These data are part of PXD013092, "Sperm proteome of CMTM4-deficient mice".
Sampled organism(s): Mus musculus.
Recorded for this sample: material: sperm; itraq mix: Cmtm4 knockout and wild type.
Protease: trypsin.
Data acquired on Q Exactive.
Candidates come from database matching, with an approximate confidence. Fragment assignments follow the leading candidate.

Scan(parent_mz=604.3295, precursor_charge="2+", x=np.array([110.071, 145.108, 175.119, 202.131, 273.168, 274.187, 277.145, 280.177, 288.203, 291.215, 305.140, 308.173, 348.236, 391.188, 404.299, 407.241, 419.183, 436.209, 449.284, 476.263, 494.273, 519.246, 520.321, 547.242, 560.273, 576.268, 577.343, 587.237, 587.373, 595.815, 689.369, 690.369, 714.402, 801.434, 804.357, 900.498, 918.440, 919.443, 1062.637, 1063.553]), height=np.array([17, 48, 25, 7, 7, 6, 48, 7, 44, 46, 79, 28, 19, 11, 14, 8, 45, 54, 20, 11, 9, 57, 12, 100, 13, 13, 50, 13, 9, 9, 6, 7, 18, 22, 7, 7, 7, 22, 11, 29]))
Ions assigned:
145.108 → whole tag
202.131 → b1
273.168 → b2
274.187 → y1-NH3
291.215 → y1
404.299 → y2
595.815 → precursor-NH3++
804.357 → b7
Ranked matches:
- [+144.1021]-GASNNSEIK[+144.1021] (very likely, 90%)
Modifications: an iTRAQ 4-plex tag on the N-terminus and an iTRAQ 4-plex tag on K9
Monoisotopic mass: 1206.6448 Da
Matched intensity: 15%
Bonds covered: 4 of 8
From protein: Ubiquitin-protein ligase E3A (Ube3a, O08759)